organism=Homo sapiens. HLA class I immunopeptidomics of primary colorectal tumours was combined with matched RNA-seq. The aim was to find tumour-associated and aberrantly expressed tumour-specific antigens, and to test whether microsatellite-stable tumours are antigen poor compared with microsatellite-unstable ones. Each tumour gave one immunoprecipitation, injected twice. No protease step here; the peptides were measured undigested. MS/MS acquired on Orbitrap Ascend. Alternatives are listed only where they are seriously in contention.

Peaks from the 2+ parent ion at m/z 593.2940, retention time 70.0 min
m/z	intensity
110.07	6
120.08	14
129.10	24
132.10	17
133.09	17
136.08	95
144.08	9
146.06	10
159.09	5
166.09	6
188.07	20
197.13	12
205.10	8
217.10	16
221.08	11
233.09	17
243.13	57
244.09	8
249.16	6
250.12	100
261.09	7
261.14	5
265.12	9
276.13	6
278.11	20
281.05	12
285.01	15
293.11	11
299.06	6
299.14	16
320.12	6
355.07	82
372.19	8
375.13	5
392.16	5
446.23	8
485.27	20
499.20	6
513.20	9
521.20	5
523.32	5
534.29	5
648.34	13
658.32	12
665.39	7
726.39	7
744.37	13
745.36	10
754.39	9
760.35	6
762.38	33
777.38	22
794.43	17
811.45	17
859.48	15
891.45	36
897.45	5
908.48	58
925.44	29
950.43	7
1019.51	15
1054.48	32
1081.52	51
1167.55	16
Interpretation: NYNEKIYEL
ID confidence: confident
Formula: C54H80N12O18
Theoretical neutral mass: 1184.5714 Da
Explained intensity: 53%
Bond coverage: 6 of 8
From protein: Ubiquitin recognition factor in ER-associated degradation protein 1 (UFD1, Q92890)
Stretches of unproven order: N1-Y2, K5-I6
What each peak is:
110.07	6	n/a
120.08	14	n/a
129.10	24	n/a
132.10	17	y1
133.09	17	n/a
136.08	95	immonium Y
144.08	9	n/a
146.06	10	n/a
159.09	5	n/a
166.09	6	n/a
188.07	20	n/a
197.13	12	n/a
205.10	8	n/a
217.10	16	n/a
221.08	11	n/a
233.09	17	n/a
243.13	57	y2-H2O
244.09	8	NE internal
249.16	6	n/a
250.12	100	a2
261.09	7	b2-NH3
261.14	5	y2
265.12	9	YE-CO internal
276.13	6	n/a
278.11	20	b2
281.05	12	n/a
285.01	15	n/a
293.11	11	YE internal
299.06	6	n/a
299.14	16	n/a
320.12	6	n/a
355.07	82	n/a
372.19	8	NEK internal
375.13	5	b3-NH3
392.16	5	b3
446.23	8	y7-NH3++
485.27	20	NEKI internal
499.20	6	n/a
513.20	9	n/a
521.20	5	b4
523.32	5	n/a
534.29	5	EKIY internal
648.34	13	n/a
658.32	12	n/a
665.39	7	y5
726.39	7	n/a
744.37	13	b6-H2O
745.36	10	n/a
754.39	9	n/a
760.35	6	n/a
762.38	33	b6
777.38	22	n/a
794.43	17	y6
811.45	17	n/a
859.48	15	n/a
891.45	36	y7-NH3
897.45	5	a7
908.48	58	y7
925.44	29	b7
950.43	7	n/a
1019.51	15	n/a
1054.48	32	b8
1081.52	51	n/a
1167.55	16	n/a